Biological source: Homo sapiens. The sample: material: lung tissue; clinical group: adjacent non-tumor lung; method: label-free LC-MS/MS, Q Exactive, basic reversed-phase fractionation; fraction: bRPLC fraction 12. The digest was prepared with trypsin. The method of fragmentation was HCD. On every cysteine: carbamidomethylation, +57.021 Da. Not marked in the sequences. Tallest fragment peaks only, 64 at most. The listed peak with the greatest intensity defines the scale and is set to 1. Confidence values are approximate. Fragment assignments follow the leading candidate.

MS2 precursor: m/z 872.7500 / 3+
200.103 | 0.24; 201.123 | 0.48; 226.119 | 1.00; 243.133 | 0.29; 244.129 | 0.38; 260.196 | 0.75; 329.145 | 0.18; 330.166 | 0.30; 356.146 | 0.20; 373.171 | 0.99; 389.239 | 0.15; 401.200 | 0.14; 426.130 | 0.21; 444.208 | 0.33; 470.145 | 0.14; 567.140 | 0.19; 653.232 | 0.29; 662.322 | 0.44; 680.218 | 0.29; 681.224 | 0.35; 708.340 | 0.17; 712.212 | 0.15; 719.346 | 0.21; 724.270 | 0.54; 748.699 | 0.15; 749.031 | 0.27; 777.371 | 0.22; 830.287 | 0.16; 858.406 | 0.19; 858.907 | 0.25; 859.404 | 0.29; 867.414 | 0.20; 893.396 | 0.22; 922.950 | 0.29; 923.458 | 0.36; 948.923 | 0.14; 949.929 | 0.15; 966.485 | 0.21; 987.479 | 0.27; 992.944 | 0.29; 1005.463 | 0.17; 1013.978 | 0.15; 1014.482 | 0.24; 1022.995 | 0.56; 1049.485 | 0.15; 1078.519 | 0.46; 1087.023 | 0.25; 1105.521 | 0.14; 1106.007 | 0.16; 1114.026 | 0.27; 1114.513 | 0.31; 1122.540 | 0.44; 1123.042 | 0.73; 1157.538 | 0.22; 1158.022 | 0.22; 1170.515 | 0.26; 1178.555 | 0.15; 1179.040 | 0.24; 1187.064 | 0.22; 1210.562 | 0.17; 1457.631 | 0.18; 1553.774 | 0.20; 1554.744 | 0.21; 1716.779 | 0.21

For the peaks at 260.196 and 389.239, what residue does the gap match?
Gap 129.043: glutamate (E), residue mass 129.043.

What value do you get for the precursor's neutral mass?
(m/z − 1.00728) × 3 = 2615.228 Da.

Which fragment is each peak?
260.196 is y2, 389.239 is y3, 966.485 is y7, 1210.562 is y9, 777.371 is y12²⁺, 858.907 is y13²⁺, 922.950 is y14²⁺, 987.479 is y15²⁺, 1022.995 is y16²⁺, 1087.023 is y17²⁺, 1122.540 is y18²⁺, 748.699 is y18³⁺, 1187.064 is y19²⁺, 244.129 is b2, 373.171 is b3, 444.208 is b4, 1114.513 is b18²⁺, 1179.040 is b19²⁺, 1013.978 is y16-H2O²⁺, 1014.482 is y16-NH3²⁺, 1078.519 is y17-NH3²⁺, 1114.026 is y18-NH3²⁺, 1178.555 is y19-NH3²⁺, 226.119 is b2-H2O, 1170.515 is b19-NH3²⁺, 200.103 is internal-AQ, 243.133 is internal-LE, 329.145 is internal-EAQ, 749.031 is y18³⁺+i, 859.404 is y13²⁺+i, 923.458 is y14²⁺+i, 1123.042 is y18²⁺+i

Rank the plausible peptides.
  (carb)-SLEAQAEKYSQKEDRYEEEIK [99%]